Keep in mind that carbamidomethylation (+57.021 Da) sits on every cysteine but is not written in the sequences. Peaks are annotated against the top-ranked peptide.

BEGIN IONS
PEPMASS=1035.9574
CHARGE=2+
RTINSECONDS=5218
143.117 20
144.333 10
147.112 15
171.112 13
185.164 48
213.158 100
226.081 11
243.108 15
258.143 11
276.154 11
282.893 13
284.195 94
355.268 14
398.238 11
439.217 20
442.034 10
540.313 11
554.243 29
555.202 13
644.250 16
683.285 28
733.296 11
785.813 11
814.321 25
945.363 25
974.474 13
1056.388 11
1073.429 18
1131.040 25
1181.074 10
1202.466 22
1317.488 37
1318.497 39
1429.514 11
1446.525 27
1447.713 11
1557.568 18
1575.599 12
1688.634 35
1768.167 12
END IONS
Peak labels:
147.112: y1 +K
276.154: y2 +E
439.217: y3 +Y
554.243: y4 +D
683.285: y5 +E
814.321: y6 +M
945.363: y7 +M
1073.429: y8 +Q
1202.466: y9 +E
1317.488: y10 +N(deam)
1446.525: y11 +E
1688.634: y13 +NQ
213.158: b2 +VL
284.195: b3 +A
258.143: y2-H2O
1056.388: y8-NH3
1429.514: y11-NH3
1557.568: y12-NH3
185.164: a2
143.117: internal-AV-CO
171.112: internal-AV
243.108: internal-NQ
398.238: internal-LAVN
1318.497: y10 iso1
Shortlist:
  VLAVNQEN(deam)EQMMEDYEK, confident
Modifications: deamidation on N8; Elemental formula: C86H135N21O34S2; Theoretical neutral mass: 2069.8922 Da; Intensity explained: 77%; Cleavages seen: 14 of 16; From protein: Actinin alpha 4 (ACTN4, A0A671W9K9); Neutral mass: 2069.900 Da; Order not shown by the fragments: V1-L2, N5-Q6

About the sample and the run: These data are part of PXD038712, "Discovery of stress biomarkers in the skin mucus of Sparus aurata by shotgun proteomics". Origin (species): Sparus aurata. The sample: material: skin mucus; treatment: hypoxia. Proteins were proteolysed with trypsin. MS/MS acquired on Q Exactive.